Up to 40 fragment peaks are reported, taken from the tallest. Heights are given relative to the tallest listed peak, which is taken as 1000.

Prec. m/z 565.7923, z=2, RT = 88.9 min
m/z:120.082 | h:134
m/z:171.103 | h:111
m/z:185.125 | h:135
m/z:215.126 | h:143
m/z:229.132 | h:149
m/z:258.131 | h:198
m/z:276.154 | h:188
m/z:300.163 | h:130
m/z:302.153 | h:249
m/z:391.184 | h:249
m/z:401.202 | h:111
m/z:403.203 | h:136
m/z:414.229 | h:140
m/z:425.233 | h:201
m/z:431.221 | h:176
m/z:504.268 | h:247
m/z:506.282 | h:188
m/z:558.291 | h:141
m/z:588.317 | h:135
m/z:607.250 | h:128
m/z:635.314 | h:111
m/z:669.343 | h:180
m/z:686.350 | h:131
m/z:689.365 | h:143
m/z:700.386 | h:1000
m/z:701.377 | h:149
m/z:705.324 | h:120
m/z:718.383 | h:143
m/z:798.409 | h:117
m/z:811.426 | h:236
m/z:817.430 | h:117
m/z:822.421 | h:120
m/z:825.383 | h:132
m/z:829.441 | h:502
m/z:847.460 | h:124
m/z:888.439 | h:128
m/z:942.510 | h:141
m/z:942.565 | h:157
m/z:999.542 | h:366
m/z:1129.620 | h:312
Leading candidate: MGIEPVIDEK
Confidence in the match: confident, 99%
Mods: none
Calculated mass: 1129.5689 Da
Share of listed intensity explained: 41%
Backbone bonds with an ion: 7 of 9
Measured neutral mass: 1129.570 Da
Order taken from the database: P5-V6, E9-K10
Fragment ions: y2 at 276.154 | b3 at 302.153 | y3 at 391.184 | y4 at 504.268 | y6 at 700.386 | y7-H2O at 811.426 | y7 at 829.441 | y8 at 942.510 | y9 at 999.542

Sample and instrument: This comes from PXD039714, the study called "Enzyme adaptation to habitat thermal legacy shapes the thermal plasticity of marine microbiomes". Protein cleavage by trypsin. Spectra were acquired on TripleTOF 5600.